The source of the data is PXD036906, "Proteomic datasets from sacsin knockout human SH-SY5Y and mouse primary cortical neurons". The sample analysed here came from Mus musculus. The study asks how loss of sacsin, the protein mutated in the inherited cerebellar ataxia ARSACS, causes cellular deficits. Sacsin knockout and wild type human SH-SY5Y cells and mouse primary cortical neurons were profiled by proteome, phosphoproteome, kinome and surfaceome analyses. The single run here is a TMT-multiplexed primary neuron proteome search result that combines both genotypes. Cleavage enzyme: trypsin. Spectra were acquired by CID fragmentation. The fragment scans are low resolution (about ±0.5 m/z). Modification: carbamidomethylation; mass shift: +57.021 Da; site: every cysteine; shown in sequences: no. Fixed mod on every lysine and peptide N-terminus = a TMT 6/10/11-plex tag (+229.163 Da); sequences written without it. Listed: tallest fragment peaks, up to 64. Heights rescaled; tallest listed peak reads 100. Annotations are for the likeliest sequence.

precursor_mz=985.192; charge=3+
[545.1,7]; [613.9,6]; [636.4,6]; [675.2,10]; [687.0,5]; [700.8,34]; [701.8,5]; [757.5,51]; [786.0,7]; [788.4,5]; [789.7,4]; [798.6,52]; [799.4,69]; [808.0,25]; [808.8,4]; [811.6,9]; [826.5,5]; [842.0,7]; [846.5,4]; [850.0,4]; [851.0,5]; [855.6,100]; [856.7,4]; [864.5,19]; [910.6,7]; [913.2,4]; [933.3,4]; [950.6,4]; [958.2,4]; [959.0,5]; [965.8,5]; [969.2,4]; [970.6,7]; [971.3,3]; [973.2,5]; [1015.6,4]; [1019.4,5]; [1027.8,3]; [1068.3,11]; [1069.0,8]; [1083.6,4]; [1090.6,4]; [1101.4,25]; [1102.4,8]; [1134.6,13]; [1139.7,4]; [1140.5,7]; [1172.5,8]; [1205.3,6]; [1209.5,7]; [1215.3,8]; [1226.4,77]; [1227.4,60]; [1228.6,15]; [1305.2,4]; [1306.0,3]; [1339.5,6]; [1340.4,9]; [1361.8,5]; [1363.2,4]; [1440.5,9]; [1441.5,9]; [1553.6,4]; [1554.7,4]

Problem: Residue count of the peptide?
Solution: 25 residues in total.

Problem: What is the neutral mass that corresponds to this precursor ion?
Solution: Result 2952.554 Da; calc: (m/z − 1.00728) × 3.

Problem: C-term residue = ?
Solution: Arginine, symbol R.

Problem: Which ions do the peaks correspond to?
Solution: 675.2 = y_6, 788.4 = y_7, 1226.4 = y_11, 1339.5 = y_12, 1440.5 = y_13, 1553.6 = y_14, 545.1 = b_3, 1134.6 = b_9, 700.8 = b_11 2+, 757.5 = b_12 2+, 808.0 = b_13 2+, 864.5 = b_14 2+, 1083.6 = b_18 2+, 1305.2 = b_22 2+, 1361.8 = b_23 2+, 1209.5 = y_11-NH3, 798.6 = b_13-H2O 2+, 855.6 = b_14-H2O 2+, 1227.4 = y_11 M+1, 1441.5 = y_13 M+1, 1554.7 = y_14 M+1

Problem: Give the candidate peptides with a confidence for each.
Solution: SLDASTQTTHELTIPNNLIGCIIGR
Probability correct: 0.99
Other possibilities: none in contention

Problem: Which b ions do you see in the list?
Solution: b3, b9, b11, b12, b13, b14, b18, b22 and b23.

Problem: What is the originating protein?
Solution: Poly(rC)-binding protein 1 (Pcbp1, P60335), residues 273 to 297.

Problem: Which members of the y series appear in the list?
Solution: y6, y7, y11, y12, y13 and y14.